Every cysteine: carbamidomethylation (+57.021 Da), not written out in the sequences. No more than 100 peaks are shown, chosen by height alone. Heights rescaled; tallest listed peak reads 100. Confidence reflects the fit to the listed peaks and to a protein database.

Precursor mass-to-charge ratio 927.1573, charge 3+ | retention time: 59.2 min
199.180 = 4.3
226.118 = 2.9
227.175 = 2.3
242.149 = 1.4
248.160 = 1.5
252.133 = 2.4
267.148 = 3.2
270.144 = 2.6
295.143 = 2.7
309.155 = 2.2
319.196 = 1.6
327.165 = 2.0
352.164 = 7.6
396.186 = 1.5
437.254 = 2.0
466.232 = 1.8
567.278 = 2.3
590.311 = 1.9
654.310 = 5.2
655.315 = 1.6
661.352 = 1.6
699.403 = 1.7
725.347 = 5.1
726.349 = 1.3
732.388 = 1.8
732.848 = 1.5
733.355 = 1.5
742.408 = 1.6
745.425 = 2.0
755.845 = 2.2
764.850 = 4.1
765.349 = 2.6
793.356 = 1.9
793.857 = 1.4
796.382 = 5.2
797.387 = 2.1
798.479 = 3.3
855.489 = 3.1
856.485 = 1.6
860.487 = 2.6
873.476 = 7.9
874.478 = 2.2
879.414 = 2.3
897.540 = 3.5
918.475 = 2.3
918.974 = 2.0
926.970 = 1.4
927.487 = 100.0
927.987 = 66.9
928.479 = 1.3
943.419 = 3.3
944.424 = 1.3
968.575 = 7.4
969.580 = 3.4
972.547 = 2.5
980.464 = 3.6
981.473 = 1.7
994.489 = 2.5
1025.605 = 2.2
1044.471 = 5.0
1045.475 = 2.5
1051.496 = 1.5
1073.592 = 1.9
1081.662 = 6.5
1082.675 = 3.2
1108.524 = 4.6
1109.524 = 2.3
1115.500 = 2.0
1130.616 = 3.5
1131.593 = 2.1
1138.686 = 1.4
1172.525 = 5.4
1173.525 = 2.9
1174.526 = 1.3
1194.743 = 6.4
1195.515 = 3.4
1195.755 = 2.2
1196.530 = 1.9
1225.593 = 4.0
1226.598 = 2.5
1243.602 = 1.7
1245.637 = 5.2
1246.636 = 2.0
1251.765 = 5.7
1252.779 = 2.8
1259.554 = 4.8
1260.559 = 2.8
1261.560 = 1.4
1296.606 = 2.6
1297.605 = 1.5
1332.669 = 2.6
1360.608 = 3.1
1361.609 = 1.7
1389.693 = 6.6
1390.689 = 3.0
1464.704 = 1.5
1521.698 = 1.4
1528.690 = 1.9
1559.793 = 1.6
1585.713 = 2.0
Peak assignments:
ion	m/z
y2	248.160
y3	319.196
y4	466.232
y5	567.278
y6	654.310
y7	725.347
y8	796.382
y9	943.419
y10	1044.471
y11	1115.500
y12	1172.525
y13	1259.554
y14	1360.608
y16	1528.690
y16²⁺	764.850
y17	1585.713
y17²⁺	793.356
b2	227.175
b6	699.403
b7	798.479
b8	897.540
b9	968.575
b10	1081.662
b11	1194.743
b12	1251.765
y6-CH4SO	590.311
y7-CH4SO	661.352
y8-CH4SO	732.388
y10-CH4SO	980.464
y12-CH4SO	1108.524
y14-CH4SO	1296.606
y16-CH4SO	1464.704
y16-CH4SO²⁺	732.848
y16-H2O²⁺	755.845
a2	199.180
GPA internal	226.118
PAT-H2O internal	252.133
PAT internal	270.144
GPAT internal	327.165
y6 iso1	655.315
y7 iso1	726.349
y16-CH4SO²⁺ iso1	733.355
y16²⁺ iso1	765.349
y17²⁺ iso1	793.857
y8 iso1	797.387
y9 iso1	944.424
b9 iso1	969.580
y10-CH4SO iso1	981.473
y10 iso1	1045.475
y12-CH4SO iso1	1109.524
y12 iso1	1173.525
y12 iso2	1174.526
b11 iso1	1195.755
b12 iso1	1252.779
y13 iso1	1260.559
y13 iso2	1261.560
y14-CH4SO iso1	1297.605
y14 iso1	1361.609
Interpretation: LITENKVVALLGPATSGATM[Oxidation]AASTM[Oxidation]ATK (0.99)
Mods: oxidation on M20 and oxidation on M25 | Molecular formula: C118H207N31O41S2 | Calculated monoisotopic mass: 2778.4507 Da | Precursor error: -0.2 ppm | Matched intensity: 38% | Order not shown by the fragments: T3-K6, P13-A14, T27-K28

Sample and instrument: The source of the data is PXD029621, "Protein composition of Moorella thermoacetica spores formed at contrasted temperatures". The biological source of the sample is Moorella thermoacetica ATCC 39073. The enzyme used for digestion was trypsin. The measurements used Exactive Plus as the mass spectrometer and HCD for fragmentation.